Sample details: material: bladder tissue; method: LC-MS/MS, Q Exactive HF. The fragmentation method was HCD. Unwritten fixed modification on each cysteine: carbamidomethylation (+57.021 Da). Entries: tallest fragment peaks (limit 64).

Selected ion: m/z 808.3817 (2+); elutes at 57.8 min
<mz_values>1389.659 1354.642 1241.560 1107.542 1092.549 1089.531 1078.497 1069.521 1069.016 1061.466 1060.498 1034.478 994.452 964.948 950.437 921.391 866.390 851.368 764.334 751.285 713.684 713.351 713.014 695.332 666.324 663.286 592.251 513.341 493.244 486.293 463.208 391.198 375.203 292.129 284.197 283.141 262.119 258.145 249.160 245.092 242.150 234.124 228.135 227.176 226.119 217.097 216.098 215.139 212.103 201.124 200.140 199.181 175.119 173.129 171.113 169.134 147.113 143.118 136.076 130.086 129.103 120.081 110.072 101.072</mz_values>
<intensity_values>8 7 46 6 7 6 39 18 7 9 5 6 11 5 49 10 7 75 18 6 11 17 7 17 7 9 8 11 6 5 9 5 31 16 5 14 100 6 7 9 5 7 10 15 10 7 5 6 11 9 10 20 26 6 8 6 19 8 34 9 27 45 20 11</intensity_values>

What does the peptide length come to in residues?
Residue count: 13.

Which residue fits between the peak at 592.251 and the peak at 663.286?
The interval measures 71.035 and matches alanine (A), residue mass 71.037.

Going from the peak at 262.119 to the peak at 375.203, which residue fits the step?
The gap comes to 113.084. The residue that fits is leucine or isoleucine (L/I), residue mass 113.084.

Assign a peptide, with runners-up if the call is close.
{"FNIYQVSTAEQCR": "99%"}

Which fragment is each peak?
ion	m/z
y1	175.119
y3	463.208
y4	592.251
y5	663.286
y6	764.334
y7	851.368
y8	950.437
y9	1078.497
y10	1241.560
y11	1354.642
b2	262.119
b3	375.203
b5	666.324
y9-NH3	1061.466
b2-NH3	245.092
a2	234.124
internal NI-CO	200.140
internal NI	228.135
internal YQ	292.129
internal NIY	391.198
imm. Q	101.072
imm. F	120.081
imm. Y	136.076

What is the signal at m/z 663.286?
The identity of the m/z 663.286 peak is y5: the last 5 residues (AEQCR), charge 1+.

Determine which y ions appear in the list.
y1, y3, y4, y5, y6, y7, y8, y9, y10 and y11.

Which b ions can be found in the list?
b2, b3 and b5.

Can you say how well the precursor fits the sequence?
The m/z calculates to 808.3803, so the error is +1.7 ppm.